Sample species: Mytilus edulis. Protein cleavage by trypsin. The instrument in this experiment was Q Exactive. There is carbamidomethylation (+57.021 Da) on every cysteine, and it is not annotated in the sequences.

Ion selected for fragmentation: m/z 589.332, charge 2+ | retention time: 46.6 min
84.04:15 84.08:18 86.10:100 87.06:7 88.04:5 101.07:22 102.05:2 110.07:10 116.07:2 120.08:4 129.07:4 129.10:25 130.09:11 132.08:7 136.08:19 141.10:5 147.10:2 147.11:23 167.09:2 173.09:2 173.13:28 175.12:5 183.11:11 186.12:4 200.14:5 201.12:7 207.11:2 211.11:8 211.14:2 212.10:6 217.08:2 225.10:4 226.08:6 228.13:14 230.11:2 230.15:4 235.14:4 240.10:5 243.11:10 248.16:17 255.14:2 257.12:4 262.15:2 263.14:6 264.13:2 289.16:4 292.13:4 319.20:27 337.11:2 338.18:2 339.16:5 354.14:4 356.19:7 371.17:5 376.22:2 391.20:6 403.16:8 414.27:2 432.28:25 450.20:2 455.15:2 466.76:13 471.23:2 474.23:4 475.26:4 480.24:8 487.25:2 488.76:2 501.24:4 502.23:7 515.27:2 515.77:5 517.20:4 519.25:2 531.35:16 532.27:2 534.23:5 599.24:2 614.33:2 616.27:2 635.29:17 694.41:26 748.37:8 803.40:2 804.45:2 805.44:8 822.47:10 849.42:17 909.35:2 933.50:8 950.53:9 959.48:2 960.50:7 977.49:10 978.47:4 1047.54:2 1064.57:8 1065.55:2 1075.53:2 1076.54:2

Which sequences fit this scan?
INQQYVIATK [firm, 99%]

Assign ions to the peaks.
{"86.10": "imm L/I", "319.20": "y3", "694.41": "y6", "432.28": "y4", "129.10": "y1-H2O", "147.11": "y1", "101.07": "imm Q", "136.08": "imm Y", "84.08": "imm K-NH3", "248.16": "y2", "531.35": "y5", "84.04": "imm Q-NH3", "228.13": "b2", "466.76": "y8-H2O^2", "130.09": "y1-NH3", "822.47": "y7", "243.11": "internal NQ", "950.53": "y8", "805.44": "y7-NH3", "933.50": "y8-NH3", "211.11": "b2-NH3", "1064.57": "y9", "87.06": "imm N", "356.19": "b3", "391.20": "internal QYV", "263.14": "internal YV", "371.17": "internal NQQ", "200.14": "a2", "534.23": "internal NQQY", "339.16": "b3-NH3", "235.14": "internal YV-CO", "257.12": "internal QQ", "230.15": "y2-H2O", "292.13": "internal QY", "519.25": "internal QQYV", "264.13": "internal QY-CO", "1047.54": "y9-NH3", "338.18": "b3-H2O", "376.22": "internal YVI", "414.27": "y4-H2O", "173.09": "internal AT"}

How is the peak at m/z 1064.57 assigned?
The annotation at m/z 1064.57 is y9, which stands for the last 9 residues (NQQYVIATK), charge 1+.

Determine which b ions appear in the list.
b2 and b3.

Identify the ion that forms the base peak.
m/z 86.10 is assigned as imm L/I, that is, the immonium ion of leucine or isoleucine.